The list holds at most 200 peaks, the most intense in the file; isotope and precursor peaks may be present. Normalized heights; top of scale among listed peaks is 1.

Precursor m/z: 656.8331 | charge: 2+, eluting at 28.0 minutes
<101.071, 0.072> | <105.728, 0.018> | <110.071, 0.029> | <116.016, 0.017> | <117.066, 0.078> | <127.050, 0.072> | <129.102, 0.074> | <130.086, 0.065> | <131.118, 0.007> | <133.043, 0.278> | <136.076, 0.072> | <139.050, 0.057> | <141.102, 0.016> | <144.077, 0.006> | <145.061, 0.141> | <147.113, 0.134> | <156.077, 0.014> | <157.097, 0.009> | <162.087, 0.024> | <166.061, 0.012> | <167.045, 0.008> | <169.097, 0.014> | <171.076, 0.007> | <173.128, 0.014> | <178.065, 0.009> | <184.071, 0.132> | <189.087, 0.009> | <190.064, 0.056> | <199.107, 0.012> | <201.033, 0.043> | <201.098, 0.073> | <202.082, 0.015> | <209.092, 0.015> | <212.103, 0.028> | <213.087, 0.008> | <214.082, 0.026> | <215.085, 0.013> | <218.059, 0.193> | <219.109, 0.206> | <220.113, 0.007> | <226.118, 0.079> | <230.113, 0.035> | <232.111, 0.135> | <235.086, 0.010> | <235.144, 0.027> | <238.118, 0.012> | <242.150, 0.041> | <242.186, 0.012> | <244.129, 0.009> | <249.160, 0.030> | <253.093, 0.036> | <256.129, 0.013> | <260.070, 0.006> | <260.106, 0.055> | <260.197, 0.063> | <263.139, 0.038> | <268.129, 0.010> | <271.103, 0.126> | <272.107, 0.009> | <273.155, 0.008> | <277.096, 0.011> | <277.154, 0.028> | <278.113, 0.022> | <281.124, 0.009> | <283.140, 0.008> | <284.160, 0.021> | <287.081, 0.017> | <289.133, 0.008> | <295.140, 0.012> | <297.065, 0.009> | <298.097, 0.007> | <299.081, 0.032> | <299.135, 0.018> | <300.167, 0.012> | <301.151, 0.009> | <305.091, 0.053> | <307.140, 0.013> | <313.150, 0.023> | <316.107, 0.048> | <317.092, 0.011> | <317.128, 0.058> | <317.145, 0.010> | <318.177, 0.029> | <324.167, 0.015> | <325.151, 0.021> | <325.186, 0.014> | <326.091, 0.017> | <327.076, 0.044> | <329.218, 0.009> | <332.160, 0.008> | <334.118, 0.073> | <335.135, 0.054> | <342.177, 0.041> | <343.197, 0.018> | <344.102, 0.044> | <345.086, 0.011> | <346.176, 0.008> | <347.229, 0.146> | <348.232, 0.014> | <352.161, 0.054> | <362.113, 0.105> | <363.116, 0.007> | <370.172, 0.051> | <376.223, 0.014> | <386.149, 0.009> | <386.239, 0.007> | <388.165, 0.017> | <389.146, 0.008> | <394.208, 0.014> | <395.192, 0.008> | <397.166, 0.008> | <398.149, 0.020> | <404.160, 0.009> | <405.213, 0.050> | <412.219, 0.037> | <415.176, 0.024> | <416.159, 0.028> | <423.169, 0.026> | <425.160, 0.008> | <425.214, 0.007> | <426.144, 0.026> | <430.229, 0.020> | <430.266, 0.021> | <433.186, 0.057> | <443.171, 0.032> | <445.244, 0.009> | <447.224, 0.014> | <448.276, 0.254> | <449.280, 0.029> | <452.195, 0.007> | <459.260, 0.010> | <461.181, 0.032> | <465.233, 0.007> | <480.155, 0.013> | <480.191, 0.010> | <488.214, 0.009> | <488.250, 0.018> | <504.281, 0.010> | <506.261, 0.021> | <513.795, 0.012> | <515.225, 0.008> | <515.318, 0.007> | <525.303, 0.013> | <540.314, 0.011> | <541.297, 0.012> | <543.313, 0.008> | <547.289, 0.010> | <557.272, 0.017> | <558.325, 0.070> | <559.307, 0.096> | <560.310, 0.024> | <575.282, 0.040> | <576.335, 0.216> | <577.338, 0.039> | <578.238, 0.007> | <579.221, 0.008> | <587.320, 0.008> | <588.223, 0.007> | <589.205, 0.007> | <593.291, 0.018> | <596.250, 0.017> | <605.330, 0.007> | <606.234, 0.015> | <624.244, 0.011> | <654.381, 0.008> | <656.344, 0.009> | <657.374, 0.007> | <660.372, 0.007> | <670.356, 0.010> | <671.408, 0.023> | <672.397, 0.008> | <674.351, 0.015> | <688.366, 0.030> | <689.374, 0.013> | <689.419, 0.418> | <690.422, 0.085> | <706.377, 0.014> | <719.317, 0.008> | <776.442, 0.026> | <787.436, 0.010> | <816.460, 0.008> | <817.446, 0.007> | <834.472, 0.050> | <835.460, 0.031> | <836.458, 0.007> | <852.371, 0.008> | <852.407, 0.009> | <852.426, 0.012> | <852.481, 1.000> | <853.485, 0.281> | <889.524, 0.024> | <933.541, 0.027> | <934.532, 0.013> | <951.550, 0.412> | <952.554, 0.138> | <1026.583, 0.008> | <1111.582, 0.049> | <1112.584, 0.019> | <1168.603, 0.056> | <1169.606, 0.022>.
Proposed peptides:
1. GSGC[Carbamidomethyl]VYLQTSLK | confident, 99%
Modifications: carbamidomethylation on C4 | Intensity explained: 73% | Bonds covered: 10 of 11 | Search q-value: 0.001 | Protein: Pregnancy zone protein (Pzp, Q61838) | Location: 1336-1347 | Organism: Mus musculus | Stretches of unproven order: G1-S2
Peak identities:
y1 147.113
y2 260.197
y3 347.229
y4 448.276
y5 576.335
y6 689.419
y7 852.481
y8 951.550
y9 1111.582
y10 1168.603
b2 145.061
b3 202.082
b4 362.113
b5 461.181
b6 624.244
y1-H2O 129.102
y1-NH3 130.086
y2-H2O 242.186
y3-H2O 329.218
y4-H2O 430.266
y5-H2O 558.325
y5-NH3 559.307
y6-H2O 671.408
y6-NH3 672.397
y7-H2O 834.472
y7-NH3 835.460
y8-H2O 933.541
y8-NH3 934.532
y9-H2O^2 547.289
b2-H2O 127.050
b3-H2O 184.071
b4-H2O 344.102
b5-H2O 443.171
b6-H2O 606.234
b7-H2O 719.317
a2 117.066
a4 334.118
a5 433.186
a6 596.250
internal-TS-H2O 171.076
internal-TS 189.087
internal-GC[Carbamidomethyl]-CO 190.064
internal-QT-H2O 212.103
internal-GC[Carbamidomethyl] 218.059
internal-QT 230.113
internal-C[Carbamidomethyl]V-CO 232.111
internal-VY-CO 235.144
internal-LQ 242.150
internal-YL-CO 249.160
internal-C[Carbamidomethyl]V 260.106
internal-VY 263.139
internal-YL 277.154
internal-SGC[Carbamidomethyl]-H2O 287.081
internal-QTS-H2O 299.135
internal-SGC[Carbamidomethyl] 305.091
internal-GC[Carbamidomethyl]V 317.128
internal-QTS 317.145
internal-LQT-H2O 325.186
internal-LQT 343.197
internal-VYL 376.223
internal-SGC[Carbamidomethyl]V 404.160
internal-YLQ 405.213
internal-C[Carbamidomethyl]VY 423.169
internal-LQTS 430.229
internal-GC[Carbamidomethyl]VY 480.191
internal-VYLQ 504.281
internal-YLQT 506.261
immonium Q 101.071
immonium C(cam) 133.043
immonium Y 136.076
y3+i 348.232
b4+i 363.116
y4+i 449.280
y5-NH3+i 560.310
y5+i 577.338
y6+i 690.422
y7-NH3+i 836.458
y7+i 853.485
y8+i 952.554
y9+i 1112.584
y10+i 1169.606

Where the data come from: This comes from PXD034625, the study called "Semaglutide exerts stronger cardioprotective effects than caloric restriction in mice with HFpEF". The sample was prepared from Mus musculus. Aged female mice were fed a high-fat diet with angiotensin II infusion to model HFpEF, then treated with semaglutide, vehicle or pair feeding, and compared with chow controls. Left ventricle and plasma proteomes were measured. Sample details: material: blood plasma. The proteins were cleaved with trypsin. Fragmentation technique: HCD.